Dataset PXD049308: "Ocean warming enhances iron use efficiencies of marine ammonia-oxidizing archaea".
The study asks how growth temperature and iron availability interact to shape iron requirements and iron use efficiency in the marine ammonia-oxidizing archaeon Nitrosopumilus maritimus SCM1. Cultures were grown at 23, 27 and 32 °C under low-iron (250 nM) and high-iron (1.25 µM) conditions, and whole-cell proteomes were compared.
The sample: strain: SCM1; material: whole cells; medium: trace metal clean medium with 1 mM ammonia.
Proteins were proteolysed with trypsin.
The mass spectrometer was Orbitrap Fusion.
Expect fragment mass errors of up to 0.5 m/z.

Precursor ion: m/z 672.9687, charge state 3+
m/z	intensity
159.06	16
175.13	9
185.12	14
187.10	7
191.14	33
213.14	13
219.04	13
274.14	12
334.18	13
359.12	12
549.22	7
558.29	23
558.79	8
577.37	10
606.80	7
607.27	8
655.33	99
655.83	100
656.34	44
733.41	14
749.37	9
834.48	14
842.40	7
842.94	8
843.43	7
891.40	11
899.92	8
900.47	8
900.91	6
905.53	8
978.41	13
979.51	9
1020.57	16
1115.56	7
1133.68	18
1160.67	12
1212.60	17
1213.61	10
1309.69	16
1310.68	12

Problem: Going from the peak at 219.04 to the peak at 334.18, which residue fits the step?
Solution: The interval measures 115.14 and matches aspartate (D), residue mass 115.03.

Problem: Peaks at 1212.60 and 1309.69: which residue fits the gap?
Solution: Gap 97.09: proline (P), residue mass 97.05.

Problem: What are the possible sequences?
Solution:
#1 AFDWGMPPHSGWGMGLDR | firm, 99%

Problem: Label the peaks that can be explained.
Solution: 159.06 immonium W, 175.13 y1+, 191.14 a2+, 219.04 b2+, 334.18 b3+, 558.29 y10++, 577.37 b5+, 607.27 y11++, 655.33 y12++, 749.37 y14++, 834.48 y7+, 842.40 y15++, 891.40 y8+, 899.92 y16++, 978.41 y9+, 979.51 y9+ 13C, 1115.56 y10+, 1212.60 y11+, 1213.61 y11+ 13C, 1309.69 y12+, 1310.68 y12+ 13C

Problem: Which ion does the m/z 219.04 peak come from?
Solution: The annotation at m/z 219.04 is b2+, which stands for the first 2 residues (AF), charge 1+.

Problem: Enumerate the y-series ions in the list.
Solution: y1, y7, y8, y9, y10, y11, y12, y14, y15 and y16.